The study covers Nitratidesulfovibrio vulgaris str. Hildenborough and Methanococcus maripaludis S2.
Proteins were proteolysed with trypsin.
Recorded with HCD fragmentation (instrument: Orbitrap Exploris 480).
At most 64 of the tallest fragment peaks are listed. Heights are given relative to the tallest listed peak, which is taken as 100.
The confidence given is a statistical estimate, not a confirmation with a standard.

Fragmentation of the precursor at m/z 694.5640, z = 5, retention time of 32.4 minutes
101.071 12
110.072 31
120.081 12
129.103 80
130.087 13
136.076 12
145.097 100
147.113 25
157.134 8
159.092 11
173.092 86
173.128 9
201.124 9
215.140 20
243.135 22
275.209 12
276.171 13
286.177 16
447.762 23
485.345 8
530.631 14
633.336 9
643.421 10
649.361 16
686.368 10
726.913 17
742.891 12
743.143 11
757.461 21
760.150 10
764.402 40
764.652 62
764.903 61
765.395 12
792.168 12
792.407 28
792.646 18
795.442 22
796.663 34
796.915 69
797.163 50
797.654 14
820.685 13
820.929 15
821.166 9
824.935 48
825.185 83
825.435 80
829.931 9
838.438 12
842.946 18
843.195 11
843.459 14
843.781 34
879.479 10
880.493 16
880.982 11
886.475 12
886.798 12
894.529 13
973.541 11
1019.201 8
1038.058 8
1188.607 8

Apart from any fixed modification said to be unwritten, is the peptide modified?
No, nothing to report.

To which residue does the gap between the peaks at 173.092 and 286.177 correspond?
Gap: 113.085 | Match: leucine or isoleucine (L/I) | Residue mass: 113.084

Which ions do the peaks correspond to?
{"147.11": "y1 +K", "275.21": "y2 +K", "485.35": "y4 +PI", "643.42": "y6 +GT", "757.46": "y7 +N", "447.76": "y8++ +H", "726.91": "y14++", "795.44": "y15++ +H", "530.63": "y15+++", "880.49": "y17++ +GI", "973.54": "y18++ +W", "649.36": "y18+++", "1038.06": "y19++ +E", "843.78": "y23+++", "886.48": "y24+++ +K", "173.09": "b2 +TA", "286.18": "b3 +L", "129.10": "y1-H2O", "130.09": "y1-NH3", "145.10": "a2", "110.07": "Imm-H", "120.08": "Imm-F", "136.08": "Imm-Y", "159.09": "Imm-W"}

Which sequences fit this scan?
  TALESYFKPDEIEWGIHSTTAVVHNGTPIKK 99%

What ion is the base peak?
The signal at m/z 145.097 corresponds to a2, namely the first 2 residues (TA), charge 1+, minus CO.